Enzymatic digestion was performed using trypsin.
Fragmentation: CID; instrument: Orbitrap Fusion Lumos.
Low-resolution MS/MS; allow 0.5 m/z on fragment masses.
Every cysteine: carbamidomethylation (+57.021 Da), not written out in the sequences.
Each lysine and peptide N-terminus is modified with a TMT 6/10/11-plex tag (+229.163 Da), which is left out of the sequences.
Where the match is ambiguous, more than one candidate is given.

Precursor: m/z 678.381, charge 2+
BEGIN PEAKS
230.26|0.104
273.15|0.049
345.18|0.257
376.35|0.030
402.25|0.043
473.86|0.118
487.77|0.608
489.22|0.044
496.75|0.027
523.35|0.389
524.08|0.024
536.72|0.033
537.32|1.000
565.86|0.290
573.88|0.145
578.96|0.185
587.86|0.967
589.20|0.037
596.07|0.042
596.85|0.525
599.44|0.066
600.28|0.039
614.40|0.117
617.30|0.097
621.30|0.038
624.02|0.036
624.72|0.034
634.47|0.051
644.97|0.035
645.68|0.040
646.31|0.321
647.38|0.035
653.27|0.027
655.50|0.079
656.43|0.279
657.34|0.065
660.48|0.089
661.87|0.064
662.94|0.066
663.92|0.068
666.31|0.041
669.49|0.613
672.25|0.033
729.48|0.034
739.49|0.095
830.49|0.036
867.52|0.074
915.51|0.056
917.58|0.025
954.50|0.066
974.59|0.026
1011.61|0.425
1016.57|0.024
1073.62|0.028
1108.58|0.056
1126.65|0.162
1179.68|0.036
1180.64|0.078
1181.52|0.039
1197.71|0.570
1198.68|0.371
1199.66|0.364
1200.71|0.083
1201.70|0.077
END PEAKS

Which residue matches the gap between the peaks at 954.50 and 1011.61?
The gap is 57.11, which matches glycine (G), residue mass 57.02.

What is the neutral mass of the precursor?
M = (m/z − 1.00728) × 2 = 1354.747 Da.

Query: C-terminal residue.
Y = tyrosine.

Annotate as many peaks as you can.
y4 = 739.49 | y5 +Q = 867.52 | y6 +S = 954.50 | y7 +G = 1011.61 | b1 +D = 345.18 | b2 +G = 402.25 | b3 +S = 489.22 | b4 +Q = 617.30 | b5 +K = 974.59 | b5²⁺ = 487.77 | b6 +V = 1073.62 | b6²⁺ = 537.32 | b7²⁺ +T = 587.86 | b4-H2O = 599.44 | b7-H2O²⁺ = 578.96 | precursor-H2O²⁺ = 669.49

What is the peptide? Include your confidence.
DGSQKVTY
Confidence: 99%